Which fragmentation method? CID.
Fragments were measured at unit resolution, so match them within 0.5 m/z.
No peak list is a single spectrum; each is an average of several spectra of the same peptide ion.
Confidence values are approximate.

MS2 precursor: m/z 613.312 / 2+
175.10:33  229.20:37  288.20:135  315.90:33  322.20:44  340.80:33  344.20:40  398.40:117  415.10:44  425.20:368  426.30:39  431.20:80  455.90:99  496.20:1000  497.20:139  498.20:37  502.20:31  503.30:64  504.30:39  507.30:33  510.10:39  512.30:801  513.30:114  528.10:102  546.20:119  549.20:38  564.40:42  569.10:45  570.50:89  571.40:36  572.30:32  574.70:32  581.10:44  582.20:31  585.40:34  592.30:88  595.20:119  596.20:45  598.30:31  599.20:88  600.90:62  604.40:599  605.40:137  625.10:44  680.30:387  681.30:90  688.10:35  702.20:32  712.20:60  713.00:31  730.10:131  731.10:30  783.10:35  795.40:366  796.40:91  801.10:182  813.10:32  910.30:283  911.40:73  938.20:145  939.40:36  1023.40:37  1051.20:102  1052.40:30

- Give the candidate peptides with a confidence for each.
  SDLDDAIAHIR
Confidence: firm
Next best: none

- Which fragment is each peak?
  y2	288.20
y3	425.20
y4	496.20
y6	680.30
y6^2	340.80
y7	795.40
y7^2	398.40
y8	910.30
y8^2	455.90
y9^2	512.30
b3	315.90
b4	431.20
b5	546.20
b7	730.10
b8	801.10
b9	938.20
b10	1051.20
y5-17	592.30
b5-18	528.10
b6-18	599.20
b7-18	712.20
b8-18	783.10
a7	702.20
precursor-18^2	604.40
y3 iso1	426.30
y4 iso1	497.20
y6 iso1	681.30
b7 iso1	731.10
y7 iso1	796.40
y8 iso1	911.40

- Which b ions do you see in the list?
  b3, b4, b5, b7, b8, b9 and b10.

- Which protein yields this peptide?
  Gamma-glutamyl phosphate reductase (proA, P07004), residues 324 to 334.

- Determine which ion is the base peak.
  m/z 496.20 is due to y4, that is, the last 4 residues (AHIR), charge 1+.

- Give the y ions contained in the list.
  y2, y3, y4, y6, y7, y8 and y9.